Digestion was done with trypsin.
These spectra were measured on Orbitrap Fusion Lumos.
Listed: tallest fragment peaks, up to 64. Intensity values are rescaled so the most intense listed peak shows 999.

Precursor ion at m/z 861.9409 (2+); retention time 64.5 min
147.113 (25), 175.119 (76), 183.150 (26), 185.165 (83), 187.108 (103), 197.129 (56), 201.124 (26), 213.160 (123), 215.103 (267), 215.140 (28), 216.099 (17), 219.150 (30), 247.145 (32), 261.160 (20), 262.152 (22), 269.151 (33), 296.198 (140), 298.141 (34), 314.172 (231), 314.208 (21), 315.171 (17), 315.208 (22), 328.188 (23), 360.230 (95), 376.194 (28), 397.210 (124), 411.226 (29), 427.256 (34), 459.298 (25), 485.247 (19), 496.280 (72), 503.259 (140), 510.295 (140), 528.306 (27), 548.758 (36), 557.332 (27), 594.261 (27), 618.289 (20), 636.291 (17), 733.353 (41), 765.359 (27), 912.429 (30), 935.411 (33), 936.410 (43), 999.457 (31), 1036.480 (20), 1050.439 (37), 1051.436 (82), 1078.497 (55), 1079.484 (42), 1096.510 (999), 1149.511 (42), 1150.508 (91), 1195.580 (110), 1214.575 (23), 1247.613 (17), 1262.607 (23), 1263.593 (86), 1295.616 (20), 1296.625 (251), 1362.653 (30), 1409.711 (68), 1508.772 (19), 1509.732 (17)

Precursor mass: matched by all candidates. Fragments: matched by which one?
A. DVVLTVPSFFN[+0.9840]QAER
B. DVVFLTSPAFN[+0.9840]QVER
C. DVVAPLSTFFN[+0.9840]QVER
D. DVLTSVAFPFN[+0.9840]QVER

Which one? A, DVVLTVPSFFN[+0.9840]QAER.

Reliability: secure, 99%
Ions assigned:
* 175.119 = y1
* 185.165 = internal-VL-CO
* 187.108 = a2
* 197.129 = internal-VP
* 201.124 = internal-TV
* 213.160 = internal-VL
* 215.103 = b2
* 215.140 = internal-LT
* 296.198 = internal-VLT-H2O
* 314.172 = b3
* 314.208 = internal-VLT
* 427.256 = b4
* 485.247 = y4-H2O
* 503.259 = y4
* 510.295 = b5-H2O
* 528.306 = b5
* 548.758 = y9++
* 594.261 = internal-PSFFN[+0.9840]
* 618.289 = y5
* 765.359 = y6
* 912.429 = y7
* 999.457 = y8
* 1078.497 = y9-H2O
* 1079.484 = y9-NH3
* 1096.510 = y9
* 1195.580 = y10
* 1296.625 = y11
* 1409.711 = y12
* 1508.772 = y13